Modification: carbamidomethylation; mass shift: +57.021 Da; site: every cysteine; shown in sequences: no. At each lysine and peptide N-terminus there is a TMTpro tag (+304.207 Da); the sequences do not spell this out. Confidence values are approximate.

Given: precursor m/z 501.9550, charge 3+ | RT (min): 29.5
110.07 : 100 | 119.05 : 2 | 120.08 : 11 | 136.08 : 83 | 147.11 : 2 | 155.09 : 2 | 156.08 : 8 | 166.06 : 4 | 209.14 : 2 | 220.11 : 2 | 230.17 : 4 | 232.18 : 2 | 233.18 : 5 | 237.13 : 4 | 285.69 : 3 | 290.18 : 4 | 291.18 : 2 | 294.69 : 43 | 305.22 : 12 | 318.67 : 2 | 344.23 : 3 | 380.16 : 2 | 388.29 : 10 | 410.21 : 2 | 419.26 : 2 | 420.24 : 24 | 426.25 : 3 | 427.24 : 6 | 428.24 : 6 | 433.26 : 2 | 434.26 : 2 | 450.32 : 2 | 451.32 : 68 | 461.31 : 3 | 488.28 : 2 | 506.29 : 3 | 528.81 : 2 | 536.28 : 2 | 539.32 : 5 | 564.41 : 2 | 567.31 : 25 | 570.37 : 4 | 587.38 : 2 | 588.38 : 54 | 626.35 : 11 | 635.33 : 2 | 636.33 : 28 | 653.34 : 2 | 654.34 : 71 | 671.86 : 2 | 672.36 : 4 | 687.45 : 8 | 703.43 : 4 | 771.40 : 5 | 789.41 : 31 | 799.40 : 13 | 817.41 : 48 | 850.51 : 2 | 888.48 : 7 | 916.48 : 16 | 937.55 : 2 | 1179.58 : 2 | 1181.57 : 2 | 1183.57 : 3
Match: DFSYVHK [0.99]
Modified residues: only the fixed ones
Chemical formula: C58[13C]14H108N12[15N]4O18
Bond coverage: 6 of 6
Taxon: Homo sapiens
Precursor neutral mass: 1502.843 Da
Residues the ladder does not order: none
Peak annotations:
110.07	immonium H
120.08	immonium F
136.08	immonium Y
209.14	VH-CO internal
237.13	VH internal
294.69	y2++
305.22	cleaved tag
344.23	y3++
420.24	b1
451.32	y1
539.32	a2
567.31	b2
570.37	y2-H2O
588.38	y2
626.35	a3
636.33	b3-H2O
654.34	b3
687.45	y3
789.41	a4
799.40	b4-H2O
817.41	b4
850.51	y4
888.48	a5
916.48	b5
937.55	y5

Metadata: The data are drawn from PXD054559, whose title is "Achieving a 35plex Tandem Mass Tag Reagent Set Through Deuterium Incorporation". Derived from Homo sapiens. Experimental condition: material: cells. Digestion was done with trypsin. These are HCD spectra.